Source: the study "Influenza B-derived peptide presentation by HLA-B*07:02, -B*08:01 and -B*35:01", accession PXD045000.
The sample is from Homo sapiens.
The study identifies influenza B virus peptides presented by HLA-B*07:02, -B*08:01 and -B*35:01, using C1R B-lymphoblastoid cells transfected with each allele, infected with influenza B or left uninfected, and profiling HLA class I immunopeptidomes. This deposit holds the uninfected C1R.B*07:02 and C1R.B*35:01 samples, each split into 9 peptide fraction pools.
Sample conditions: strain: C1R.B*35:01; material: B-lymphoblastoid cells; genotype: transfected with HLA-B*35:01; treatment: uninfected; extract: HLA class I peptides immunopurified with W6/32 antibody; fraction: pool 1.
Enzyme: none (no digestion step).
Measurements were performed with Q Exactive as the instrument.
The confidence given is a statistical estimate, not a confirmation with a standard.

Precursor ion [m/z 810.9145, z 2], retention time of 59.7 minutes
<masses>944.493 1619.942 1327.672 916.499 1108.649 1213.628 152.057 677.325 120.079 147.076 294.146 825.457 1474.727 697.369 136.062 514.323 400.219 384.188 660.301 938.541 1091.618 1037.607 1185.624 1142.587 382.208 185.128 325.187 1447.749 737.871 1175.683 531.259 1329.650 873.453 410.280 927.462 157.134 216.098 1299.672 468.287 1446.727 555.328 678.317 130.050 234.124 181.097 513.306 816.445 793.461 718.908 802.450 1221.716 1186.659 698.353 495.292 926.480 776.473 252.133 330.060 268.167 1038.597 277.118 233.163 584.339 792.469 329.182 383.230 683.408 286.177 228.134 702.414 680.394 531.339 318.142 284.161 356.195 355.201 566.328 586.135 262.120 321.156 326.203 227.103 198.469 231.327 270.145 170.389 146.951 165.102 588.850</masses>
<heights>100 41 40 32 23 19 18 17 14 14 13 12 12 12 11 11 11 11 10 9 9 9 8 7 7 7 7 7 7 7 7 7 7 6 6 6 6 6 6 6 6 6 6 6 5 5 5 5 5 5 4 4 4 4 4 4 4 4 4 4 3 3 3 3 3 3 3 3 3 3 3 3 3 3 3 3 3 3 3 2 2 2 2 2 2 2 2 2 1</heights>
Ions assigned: 147.076: y1, 294.146: y2, 677.325: y6, 555.328: b5, 816.445: b7, 873.453: b8, 944.493: b9, 1142.587: b11, 1213.628: b12, 1327.672: b13, 1474.727: b14, 737.871: b14++, 130.050: y1-NH3, 277.118: y2-NH3, 660.301: y6-NH3, 926.480: b9-H2O, 927.462: b9-NH3, 916.499: a9, 1299.672: a13, 252.133: internal APT-H2O, 270.145: internal APT, 384.188: internal PTAN, 531.259: internal PTANF, 120.079: imm F
Rank 1: DAVLRFNGAPTANFQ
ID confidence: 99%
Modified residues: none | Elemental formula: C72H109N21O22 | Theoretical neutral mass: 1619.8056 Da | Precursor error: +5.5 ppm | Intensity explained: 47% | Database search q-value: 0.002 | Precursor neutral mass: 1619.814 Da